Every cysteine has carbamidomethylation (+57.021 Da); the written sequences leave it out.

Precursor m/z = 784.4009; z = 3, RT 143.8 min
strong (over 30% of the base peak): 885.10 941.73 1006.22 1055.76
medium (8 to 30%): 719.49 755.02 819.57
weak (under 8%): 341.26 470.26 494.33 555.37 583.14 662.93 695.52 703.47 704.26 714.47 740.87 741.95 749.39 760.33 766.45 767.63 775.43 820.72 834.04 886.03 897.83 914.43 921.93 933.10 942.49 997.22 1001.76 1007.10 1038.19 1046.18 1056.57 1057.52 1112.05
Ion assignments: 341.26 (b4), 470.26 (b5), 494.33 (y4), 555.37 (a6), 662.93 (y10(2+)), 714.47 (b7), 719.49 (y11(2+)), 755.02 (y12(2+)), 819.57 (y13(2+)), 885.10 (y14(2+)), 914.43 (b9), 941.73 (y15(2+)), 1006.22 (y16(2+)), 1055.76 (y17(2+))
Peptide call: AGIVEIMEAICYLQEHPEIK(+8)
Match confidence: 99%
Lower-ranked matches: none
Modifications: a heavy SILAC label on K20; Elemental formula: C98[13C]6H167N23[15N]2O32S2; Monoisotopic mass: 2350.1792 Da; Mass error: +0.7 ppm; Cleavages seen: 9 of 19; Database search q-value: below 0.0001; Protein: Peptidase T (pepT, A6QF52); Location: 143-162; Organism: Staphylococcus aureus; Observed mass: 2350.181 Da; Residues the ladder does not order: A1-I3, C11-H16, P17-K20

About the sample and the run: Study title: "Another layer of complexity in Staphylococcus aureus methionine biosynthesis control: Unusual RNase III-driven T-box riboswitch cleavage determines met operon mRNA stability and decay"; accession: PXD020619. Organism(s): Staphylococcus aureus subsp. aureus str. Newman. Peptides were generated by digestion with trypsin. Precursors were fragmented using CID. Fragment m/z values are accurate only to about 0.5.